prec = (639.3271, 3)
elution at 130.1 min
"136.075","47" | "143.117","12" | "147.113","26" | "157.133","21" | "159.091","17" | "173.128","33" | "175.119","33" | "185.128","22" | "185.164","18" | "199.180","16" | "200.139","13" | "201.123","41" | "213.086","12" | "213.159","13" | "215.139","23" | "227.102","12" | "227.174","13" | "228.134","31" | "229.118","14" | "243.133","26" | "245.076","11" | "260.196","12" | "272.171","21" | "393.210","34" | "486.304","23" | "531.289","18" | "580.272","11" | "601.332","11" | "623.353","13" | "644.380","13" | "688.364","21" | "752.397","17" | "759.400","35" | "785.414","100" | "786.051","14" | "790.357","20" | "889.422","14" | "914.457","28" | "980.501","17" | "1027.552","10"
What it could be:
#1 IEFGVDEVIEPSDTLPR (confidence 99%)
Mods: none | Chemical formula: C85H134N20O30 | Explained intensity: 53% | Cleavages seen: 10 of 16 | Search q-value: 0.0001 | From protein: Ubiquitin carboxyl-terminal hydrolase 10 (USP10, Q14694) | Location: 57-73 | Taxon: Homo sapiens | Precursor neutral mass: 1914.959 Da
Annotation: y1 (175.12); y2 (272.17); y4 (486.30); y5 (601.33); y6 (688.36); y7 (785.41); y7++ (393.21); y8 (914.46); y9 (1027.55); b2 (243.13); b7 (790.36); b8 (889.42); a2 (215.14); int. VI-CO (185.16); int. EV-CO (201.12); int. VI (213.16); int. EP (227.10); int. EV (229.12); int. DE (245.08)

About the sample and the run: The study covers Homo sapiens and Mus musculus. The proteins had been digested by trypsin. The mass spectrometer used for acquisition was Q Exactive.